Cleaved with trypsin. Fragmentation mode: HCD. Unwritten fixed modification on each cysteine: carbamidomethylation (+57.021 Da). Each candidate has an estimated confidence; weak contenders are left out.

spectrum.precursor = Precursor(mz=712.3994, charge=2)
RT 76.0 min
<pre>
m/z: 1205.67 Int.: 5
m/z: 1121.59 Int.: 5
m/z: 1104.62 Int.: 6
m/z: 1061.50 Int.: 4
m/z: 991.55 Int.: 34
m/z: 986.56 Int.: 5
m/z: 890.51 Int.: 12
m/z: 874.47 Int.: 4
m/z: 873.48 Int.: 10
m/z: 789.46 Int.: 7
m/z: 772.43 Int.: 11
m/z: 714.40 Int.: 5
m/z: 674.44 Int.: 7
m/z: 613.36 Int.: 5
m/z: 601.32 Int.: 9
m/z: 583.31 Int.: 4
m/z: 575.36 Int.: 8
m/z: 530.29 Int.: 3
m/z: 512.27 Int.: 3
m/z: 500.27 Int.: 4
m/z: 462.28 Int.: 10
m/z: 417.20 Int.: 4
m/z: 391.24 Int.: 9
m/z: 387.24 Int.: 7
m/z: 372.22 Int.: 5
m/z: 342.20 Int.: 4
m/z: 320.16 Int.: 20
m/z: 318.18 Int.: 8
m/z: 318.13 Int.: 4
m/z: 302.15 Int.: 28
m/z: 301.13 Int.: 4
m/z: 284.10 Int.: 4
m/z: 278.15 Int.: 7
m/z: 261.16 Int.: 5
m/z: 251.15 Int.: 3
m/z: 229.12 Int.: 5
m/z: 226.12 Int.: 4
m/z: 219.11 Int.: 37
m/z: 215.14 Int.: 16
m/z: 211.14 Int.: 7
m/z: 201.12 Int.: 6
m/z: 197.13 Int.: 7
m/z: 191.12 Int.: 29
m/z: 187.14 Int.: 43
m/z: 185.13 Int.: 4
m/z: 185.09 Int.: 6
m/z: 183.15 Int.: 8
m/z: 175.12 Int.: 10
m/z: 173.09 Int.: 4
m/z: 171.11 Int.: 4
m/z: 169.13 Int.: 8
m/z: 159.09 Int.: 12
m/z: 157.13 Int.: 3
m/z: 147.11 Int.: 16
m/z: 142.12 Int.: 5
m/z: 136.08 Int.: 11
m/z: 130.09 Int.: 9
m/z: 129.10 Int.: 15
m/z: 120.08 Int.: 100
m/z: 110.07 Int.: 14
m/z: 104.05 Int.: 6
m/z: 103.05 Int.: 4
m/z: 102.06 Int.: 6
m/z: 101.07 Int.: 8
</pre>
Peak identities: 147.11 = y_1; 278.15 = y_2; 391.24 = y_3; 462.28 = y_4; 575.36 = y_5; 789.46 = y_7; 890.51 = y_8; 991.55 = y_9; 219.11 = b_2; 320.16 = b_3; 129.10 = y_1-H2O; 130.09 = y_1-NH3; 772.43 = y_7-NH3; 873.48 = y_8-NH3; 302.15 = b_3-H2O; 191.12 = a_2; 157.13 = internal LA-CO; 173.09 = internal AT; 185.13 = internal LA; 187.14 = internal TI-CO; 197.13 = internal TI-H2O; 215.14 = internal TI; 318.13 = internal TTD; 417.20 = internal TTDV; 104.05 = Imm-M; 120.08 = Imm-F
Matches: {"FATITTDVLALMK": 0.99}
Modifications: none; Molecular formula: C65H110N14O19S; Error: +3.5 ppm; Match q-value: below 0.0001; Neutral mass: 1422.784 Da; Order not shown by the fragments: F1-A2, D7-V8